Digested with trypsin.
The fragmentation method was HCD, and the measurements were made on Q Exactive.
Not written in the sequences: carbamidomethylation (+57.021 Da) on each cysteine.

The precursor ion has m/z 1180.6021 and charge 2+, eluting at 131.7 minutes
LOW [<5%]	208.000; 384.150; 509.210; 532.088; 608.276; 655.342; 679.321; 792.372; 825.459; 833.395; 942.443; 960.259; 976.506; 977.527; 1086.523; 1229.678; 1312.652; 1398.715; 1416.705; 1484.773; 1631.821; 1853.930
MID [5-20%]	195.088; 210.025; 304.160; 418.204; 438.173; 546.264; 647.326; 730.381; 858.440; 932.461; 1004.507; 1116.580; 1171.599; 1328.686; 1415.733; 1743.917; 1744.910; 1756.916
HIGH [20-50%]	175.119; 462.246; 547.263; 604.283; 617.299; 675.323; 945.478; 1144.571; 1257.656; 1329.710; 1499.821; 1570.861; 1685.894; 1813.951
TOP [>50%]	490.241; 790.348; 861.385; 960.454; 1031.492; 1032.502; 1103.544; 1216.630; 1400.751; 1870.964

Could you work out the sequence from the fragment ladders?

Precursor m/z = 1180.6021, charge = 2+, neutral mass = 2359.190 Da.

y series, reading in from the C-terminus, initial value water plus a proton (19.018):
y1 175.119: +156.101 = R
y2 304.160: +129.041 = E
y3 418.204: +114.044 = N
y4 546.264: +128.060 = Q
y5 617.299: +71.035 = A
y6 730.381: +113.082 = L/I
y7 858.440: +128.059 = Q
y8 945.478: +87.038 = S
y9 1032.502: +87.024 = S
y10 1103.544: +71.042 = A
y11 1216.630: +113.086 = L/I
y12 1329.710: +113.080 = L/I
y13 1400.751: +71.041 = A
y14 1499.821: +99.070 = V
y15 1570.861: +71.040 = A
y16 1685.894: +115.033 = D
y17 1756.916: +71.022 = A
y18 1813.951: +57.035 = G
y19 1870.964: +57.013 = G
Gap from the last y ion to MH+: 489.23 = a gap, not read here

b ions read from the N-terminal end; the starting point is a proton (1.007):
b 490.241: +489.234 = a gap, not read here
b 547.263: +57.022 = G
b 604.283: +57.020 = G
b 675.323: +71.040 = A
b 790.348: +115.025 = D
b 861.385: +71.037 = A
b 960.454: +99.069 = V
b 1031.492: +71.038 = A
b 1144.571: +113.079 = L/I
b 1257.656: +113.085 = L/I
b 1328.686: +71.030 = A
b 1415.733: +87.047 = S
b 1743.917: +328.184 = a gap, not read here

These steps get as far as [489.234 Da]GGADAVALLASSQLAQNER, leaving the gaps open. I and L are not distinguished.

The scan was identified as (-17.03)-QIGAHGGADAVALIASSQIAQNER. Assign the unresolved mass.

489.234: (-17.03)-QIGAH, 489.234 by calculation
Its calculated mass is 2359.188 Da, and the precursor gives 2359.190.

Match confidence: very high, 99%
Annotation:
* 175.119 = y1 +R
* 304.160 = y2 +E
* 418.204 = y3 +N
* 546.264 = y4 +Q
* 617.299 = y5 +A
* 730.381 = y6 +I
* 858.440 = y7 +Q
* 945.478 = y8 +S
* 1032.502 = y9 +S
* 1103.544 = y10 +A
* 1216.630 = y11 +I
* 1329.710 = y12 +L
* 1400.751 = y13 +A
* 1499.821 = y14 +V
* 1570.861 = y15 +A
* 1685.894 = y16 +D
* 1756.916 = y17 +A
* 1813.951 = y18 +G
* 1870.964 = y19 +G
* 1004.507 = y20²⁺ +H
* 490.241 = b5
* 547.263 = b6 +G
* 604.283 = b7 +G
* 675.323 = b8 +A
* 790.348 = b9 +D
* 861.385 = b10 +A
* 960.454 = b11 +V
* 1031.492 = b12 +A
* 1144.571 = b13 +L
* 1257.656 = b14 +I
* 1328.686 = b15 +A
* 1415.733 = b16 +S
* 1743.917 = b19 +SQI
* 1086.523 = y10-NH3
* 1853.930 = y19-NH3
* 1116.580 = y23-NH3²⁺
* 942.443 = b11-H2O
* 1398.715 = b16-NH3
* 462.246 = a5
* 647.326 = a8
* 833.395 = a10
* 932.461 = a11
* 1171.599 = precursor-H2O²⁺
* 195.088 = int HG
* 1744.910 = b19 isotope